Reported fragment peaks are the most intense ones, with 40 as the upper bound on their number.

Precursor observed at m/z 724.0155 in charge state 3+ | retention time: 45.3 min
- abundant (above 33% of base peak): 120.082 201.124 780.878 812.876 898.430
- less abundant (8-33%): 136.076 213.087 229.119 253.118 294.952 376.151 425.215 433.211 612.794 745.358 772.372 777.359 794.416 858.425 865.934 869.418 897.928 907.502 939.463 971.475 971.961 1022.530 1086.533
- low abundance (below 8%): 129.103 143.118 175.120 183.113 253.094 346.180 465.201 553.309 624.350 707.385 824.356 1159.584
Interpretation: DLFGLASNEHDLSM(+15.99)AKYSR
Reliability: confident, 99%
Modifications: oxidation on M14 | Formula: C93H144N26O32S | Share of listed intensity explained: 78% | Cleavages seen: 11 of 18 | Protein: DCC-interacting protein 13-beta (APPL2, Q8NEU8) | Residues: 131-149 | Order not shown by the fragments: D1-L2, S7-H10, D11-L12, S13-M14, Y17-S18
Annotated peaks: {"a2": 201.124, "immonium F": 120.082, "y14-CH4SO^2": 780.878, "y16^2 13C": 898.430, "y14^2": 812.876, "immonium Y": 136.076, "y13^2": 777.359, "y16-CH4SO^2": 865.934, "y3": 425.215, "y16^2": 897.928, "b2": 229.119, "y13-CH4SO^2": 745.358, "b4": 433.211, "y7-CH4SO": 794.416, "y8-CH4SO": 907.502, "y9-CH4SO": 1022.530, "y9": 1086.533, "y7": 858.425, "y15^2": 869.418, "y4": 553.309, "internal-HD": 253.094, "y10-CH4SO": 1159.584, "y5": 624.350, "y6-CH4SO": 707.385, "y1": 175.120}

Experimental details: Species of origin: Homo sapiens. Peptides were produced with trypsin as the protease. Fragmentation type: HCD.